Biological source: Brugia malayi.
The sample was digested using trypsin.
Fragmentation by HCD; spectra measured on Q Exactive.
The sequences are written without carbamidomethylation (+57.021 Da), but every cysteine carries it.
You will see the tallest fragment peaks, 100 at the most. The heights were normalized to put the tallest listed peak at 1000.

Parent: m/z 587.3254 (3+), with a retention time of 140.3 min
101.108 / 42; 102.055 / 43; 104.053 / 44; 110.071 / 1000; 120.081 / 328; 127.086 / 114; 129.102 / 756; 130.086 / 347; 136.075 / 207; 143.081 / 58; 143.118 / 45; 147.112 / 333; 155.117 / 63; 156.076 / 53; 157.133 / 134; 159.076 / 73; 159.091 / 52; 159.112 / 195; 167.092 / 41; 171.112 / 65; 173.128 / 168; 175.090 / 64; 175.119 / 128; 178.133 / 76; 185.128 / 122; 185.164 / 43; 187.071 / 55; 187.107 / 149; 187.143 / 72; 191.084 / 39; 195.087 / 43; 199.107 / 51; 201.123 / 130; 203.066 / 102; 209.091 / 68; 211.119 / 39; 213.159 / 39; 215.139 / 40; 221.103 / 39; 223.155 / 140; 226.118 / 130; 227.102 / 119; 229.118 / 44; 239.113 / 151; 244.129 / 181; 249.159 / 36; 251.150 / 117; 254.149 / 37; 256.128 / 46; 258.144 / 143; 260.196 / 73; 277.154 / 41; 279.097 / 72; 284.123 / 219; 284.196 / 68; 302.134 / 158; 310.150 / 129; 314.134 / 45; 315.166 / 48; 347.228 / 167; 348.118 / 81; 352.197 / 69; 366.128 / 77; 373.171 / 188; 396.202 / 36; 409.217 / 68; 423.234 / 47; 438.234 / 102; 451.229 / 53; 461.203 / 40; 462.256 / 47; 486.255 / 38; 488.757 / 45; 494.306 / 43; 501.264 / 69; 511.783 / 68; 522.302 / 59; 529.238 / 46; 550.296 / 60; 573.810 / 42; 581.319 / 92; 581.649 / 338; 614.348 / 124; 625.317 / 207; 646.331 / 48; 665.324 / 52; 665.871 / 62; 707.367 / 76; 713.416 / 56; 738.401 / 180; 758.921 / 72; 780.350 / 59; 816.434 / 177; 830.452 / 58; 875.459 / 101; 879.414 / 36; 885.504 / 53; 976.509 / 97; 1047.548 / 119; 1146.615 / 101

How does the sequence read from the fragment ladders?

The 3+ precursor at m/z 587.3254 corresponds to a neutral mass of 1758.954 Da.

The y ladder begins at 19.018 (water plus a proton) and is read from the C-terminus:
y1 147.112: +128.094 = K
y2 260.196: +113.084 = L/I
y3 347.228: +87.032 = S
y4 462.256: +115.028 = D
y5 625.317: +163.061 = Y
y6 738.401: +113.084 = L/I
y7 875.459: +137.058 = H
y8 976.509: +101.050 = T
y9 1047.548: +71.039 = A
y10 1146.615: +99.067 = V
MH+ - last y ion: 613.35 = a stretch that the mass alone does not identify

b series | from N-terminus | start H+ (1.007):
b2 244.129: +243.122 = a gap, perhaps D + K, or R + S
b(n) 501.264: +257.135 = a gap, perhaps A + W, or E + K, or R + T
b(n) 614.348: +113.084 = L/I
b(n) 713.416: +99.068 = V
b(n) 885.504: +172.088 = a gap, perhaps A + T

Reading, N- to C-terminus: [gap 243.122][gap 257.135]LVATHLYDSLK (unresolved stretches are given as masses). Each L may be isoleucine.

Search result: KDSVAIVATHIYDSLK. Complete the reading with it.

Gap 243.122 -> KD (243.122)
Gap 257.135 -> SVA (257.138)
Whole peptide: calculated 1758.952 Da, measured 1758.954.

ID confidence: near certain
Explained peaks: [(110.071, "imm. H"), (129.102, "y1-H2O"), (130.086, "y1-NH3"), (581.649, "precursor-NH3+++"), (147.112, "y1"), (284.123, "int DSV-H2O"), (625.317, "y5"), (136.075, "imm. Y"), (159.112, "int SV-CO"), (373.171, "int DSVA"), (244.129, "b2"), (738.401, "y6"), (816.434, "y15++"), (173.128, "int SL-CO"), (347.228, "y3"), (302.134, "int DSV"), (239.113, "int TH"), (187.107, "int SV"), (258.144, "int SVA"), (223.155, "int HI-CO"), (157.133, "int AI-CO"), (226.118, "b2-H2O"), (201.123, "int SL"), (310.150, "int ATH"), (614.348, "b6"), (185.128, "int AI"), (227.102, "b2-NH3"), (1047.548, "y9"), (251.150, "int HI"), (203.066, "int DS"), (438.234, "y7++"), (875.459, "y7"), (1146.615, "y10"), (976.509, "y8"), (581.319, "precursor-H2O+++"), (348.118, "int YDS-H2O"), (366.128, "int YDS"), (707.367, "b13++"), (260.196, "y2"), (758.921, "y14++"), (279.097, "int YD"), (501.264, "b5"), (352.197, "int THI"), (284.196, "int VAI"), (409.217, "int VATH"), (511.783, "b10++"), (171.112, "int VA"), (665.871, "y12++"), (713.416, "b7"), (885.504, "b9"), (423.234, "int ATHI"), (462.256, "y4"), (529.238, "int HIYD"), (143.118, "int VA-CO"), (488.757, "y8++"), (314.134, "b3-NH3"), (185.164, "int IV-CO"), (573.810, "y10++"), (101.108, "a1"), (277.154, "int IY"), (221.103, "int TH-H2O"), (211.119, "int TH-CO"), (213.159, "int IV"), (249.159, "int IY-CO")]